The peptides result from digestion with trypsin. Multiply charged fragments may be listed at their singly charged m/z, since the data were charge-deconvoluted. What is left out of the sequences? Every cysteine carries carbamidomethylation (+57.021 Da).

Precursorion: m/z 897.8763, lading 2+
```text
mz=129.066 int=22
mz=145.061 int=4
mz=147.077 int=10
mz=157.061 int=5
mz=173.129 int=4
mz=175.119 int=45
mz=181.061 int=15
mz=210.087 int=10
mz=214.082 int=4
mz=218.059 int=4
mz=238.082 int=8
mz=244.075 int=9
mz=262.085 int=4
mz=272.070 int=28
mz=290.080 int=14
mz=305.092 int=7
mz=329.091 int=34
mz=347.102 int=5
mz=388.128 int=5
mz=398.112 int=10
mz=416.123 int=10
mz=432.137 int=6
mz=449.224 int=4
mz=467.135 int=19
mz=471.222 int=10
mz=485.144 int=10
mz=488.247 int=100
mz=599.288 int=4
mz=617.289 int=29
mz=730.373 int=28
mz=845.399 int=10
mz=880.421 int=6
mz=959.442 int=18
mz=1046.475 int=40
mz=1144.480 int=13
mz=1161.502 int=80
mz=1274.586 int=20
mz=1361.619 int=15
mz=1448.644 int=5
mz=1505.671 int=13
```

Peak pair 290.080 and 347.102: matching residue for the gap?
Gap: 57.022 | Match: glycine (G) | Residue mass: 57.021

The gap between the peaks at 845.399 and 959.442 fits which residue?
With a residue mass of 114.043, asparagine (N) matches the gap of 114.043.

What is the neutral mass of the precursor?
First m/z − 1.00728, then × 2: 1793.738 Da.

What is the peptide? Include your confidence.
ECGSSLN(deam)SNDIEPTDR 99%

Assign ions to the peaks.
145.061  GS internal
175.119  y1+
218.059  CG internal
262.085  a2+
272.070  b2-H2O+
290.080  b2+
305.092  CGS internal
329.091  b3-H2O+
347.102  b3+
416.123  b4-H2O+
432.137  N(deam)SND internal
471.222  y4-NH3+
488.247  y4+
617.289  y5+
730.373  y6+
845.399  y7+
959.442  y8+
1046.475  y9+
1144.480  y10-NH3+
1161.502  y10+
1274.586  y11+
1361.619  y12+
1448.644  y13+
1505.671  y14+

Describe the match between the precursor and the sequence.
Calculated m/z: 897.8760; error: +0.4 ppm.

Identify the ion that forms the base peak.
The annotation at m/z 488.247 is y4+, which stands for the last 4 residues (PTDR), charge 1+.

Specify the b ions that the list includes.
b2 and b3.

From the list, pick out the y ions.
y1, y4, y5, y6, y7, y8, y9, y10, y11, y12, y13 and y14.